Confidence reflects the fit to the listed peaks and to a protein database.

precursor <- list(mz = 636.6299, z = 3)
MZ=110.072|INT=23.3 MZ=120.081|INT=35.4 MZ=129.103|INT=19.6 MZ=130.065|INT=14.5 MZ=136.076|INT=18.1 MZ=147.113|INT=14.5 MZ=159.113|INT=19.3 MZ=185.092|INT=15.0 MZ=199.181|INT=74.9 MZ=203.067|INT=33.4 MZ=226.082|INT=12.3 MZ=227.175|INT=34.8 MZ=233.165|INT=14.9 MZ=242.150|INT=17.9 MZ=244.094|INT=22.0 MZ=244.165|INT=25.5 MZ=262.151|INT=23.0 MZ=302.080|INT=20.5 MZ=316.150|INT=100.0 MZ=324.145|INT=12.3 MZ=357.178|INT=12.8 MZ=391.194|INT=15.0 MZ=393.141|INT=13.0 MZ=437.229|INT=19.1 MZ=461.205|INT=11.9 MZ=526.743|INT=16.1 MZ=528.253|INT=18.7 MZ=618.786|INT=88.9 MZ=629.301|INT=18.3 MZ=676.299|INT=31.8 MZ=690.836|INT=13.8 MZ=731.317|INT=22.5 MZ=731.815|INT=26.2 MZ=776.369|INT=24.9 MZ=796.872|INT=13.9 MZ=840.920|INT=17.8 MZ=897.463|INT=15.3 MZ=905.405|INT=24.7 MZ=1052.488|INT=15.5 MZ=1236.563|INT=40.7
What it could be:
1. SDLLQDPSFEFTHESR: 0.99
Modified residues: none
Calculated monoisotopic mass: 1906.8697 Da
Mass error: -1.0 ppm
Bonds covered: 11 of 15
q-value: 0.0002
Observed mass: 1906.868 Da
Residues whose order the peaks leave open: S1-D2, L4-Q5, P7-S8, S15-R16
Interpreted peaks:
110.072: immonium H
120.081: immonium F
185.092: internal-PS
199.181: internal-LL-28
203.067: b2
227.175: internal-LL
242.150: internal-LQ
244.094: internal-QD
262.151: y2
316.150: b3
357.178: internal-LQD
391.194: y3
461.205: internal-PSFE
526.743: y8^2+
528.253: y4
618.786: y10^2+
629.301: y5
676.299: y11^2+
731.317: y12-18^2+
731.815: y12-17^2+
776.369: y6
796.872: y13^2+
905.405: y7
1052.488: y8
1236.563: y10

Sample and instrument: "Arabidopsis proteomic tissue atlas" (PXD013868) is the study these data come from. The sample was obtained from Arabidopsis thaliana. Conditions of this sample: strain: Columbia-0; genotype: wild type. The digesting enzyme was trypsin. Instrument: Q Exactive HF, HCD.